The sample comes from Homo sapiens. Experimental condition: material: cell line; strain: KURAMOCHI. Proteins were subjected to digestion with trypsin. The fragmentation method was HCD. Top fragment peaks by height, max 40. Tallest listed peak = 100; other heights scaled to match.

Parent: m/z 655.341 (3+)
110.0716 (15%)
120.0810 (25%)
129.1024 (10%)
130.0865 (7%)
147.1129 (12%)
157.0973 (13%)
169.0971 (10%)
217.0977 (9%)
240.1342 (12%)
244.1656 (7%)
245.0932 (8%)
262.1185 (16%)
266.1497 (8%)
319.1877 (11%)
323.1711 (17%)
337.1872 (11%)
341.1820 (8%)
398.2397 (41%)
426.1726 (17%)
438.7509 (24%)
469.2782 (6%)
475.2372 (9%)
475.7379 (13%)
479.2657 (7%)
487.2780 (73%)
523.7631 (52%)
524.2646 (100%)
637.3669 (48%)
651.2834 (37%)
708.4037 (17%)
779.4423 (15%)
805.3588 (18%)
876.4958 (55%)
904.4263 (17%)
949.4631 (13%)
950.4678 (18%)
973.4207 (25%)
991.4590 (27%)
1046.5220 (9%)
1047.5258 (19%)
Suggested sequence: (carb)-GSTHPQPGVSPPAAPAAPGPK
Estimated confidence: 99%
Molecular formula: C86H134N26O27
Theoretical neutral mass: 1962.9912 Da
Backbone bonds with an ion: 14 of 20
Order not fixed by the main ion series: G1-H4, P7-G8, P15-A16, P18-G19
Ions assigned: {"y1": 147.1129, "y2": 244.1656, "y4": 398.2397, "y5": 469.2782, "y7": 637.3669, "y7++": 319.1877, "y8": 708.4037, "y9": 779.4423, "y10": 876.4958, "y10++": 438.7509, "y11++": 487.2780, "b4": 426.1726, "b5++": 262.1185, "b6": 651.2834, "b8": 805.3588, "b9": 904.4263, "b10": 991.4590, "y1-H2O": 129.1024, "y1-NH3": 130.0865, "internal GV": 157.0973, "internal PA": 169.0971, "internal PAA": 240.1342, "internal PPA": 266.1497, "internal PQP": 323.1711, "internal PPAA": 337.1872, "internal PGVS": 341.1820, "Imm-H": 110.0716}